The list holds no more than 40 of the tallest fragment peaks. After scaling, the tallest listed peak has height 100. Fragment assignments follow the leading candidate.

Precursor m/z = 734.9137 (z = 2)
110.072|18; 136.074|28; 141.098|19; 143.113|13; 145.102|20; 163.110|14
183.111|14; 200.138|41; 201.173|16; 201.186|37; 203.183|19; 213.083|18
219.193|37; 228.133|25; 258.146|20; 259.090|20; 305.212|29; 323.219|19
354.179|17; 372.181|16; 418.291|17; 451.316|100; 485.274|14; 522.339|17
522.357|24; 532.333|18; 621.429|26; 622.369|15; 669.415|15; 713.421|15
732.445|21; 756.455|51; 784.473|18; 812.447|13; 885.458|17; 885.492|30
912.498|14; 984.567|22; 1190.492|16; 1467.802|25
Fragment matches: 451.32 is y1 | 522.36 is y2 | 669.42 is y3 | 756.46 is y4 | 885.49 is y5 | 984.57 is y6 | 228.13 is b2 | 372.18 is b4 | 485.27 is b5 | 354.18 is b4-H2O | 200.14 is a2 | 305.21 is tag ion
Rank 1: NISGLVESFAK[iTRAQ8plex], 0.99
Modifications: an iTRAQ 8-plex tag on K11
Formula: C59[13C]7H109N16[15N]O20
Monoisotopic mass: 1467.8240 Da
Share of listed intensity explained: 41%
Measured neutral mass: 1467.813 Da
Stretches of unproven order: N1-I2, S3-G4

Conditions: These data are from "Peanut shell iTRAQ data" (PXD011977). Material from Arachis hypogaea was analysed. Peptides were generated by digestion with trypsin. Acquisition instrument: TripleTOF 5600.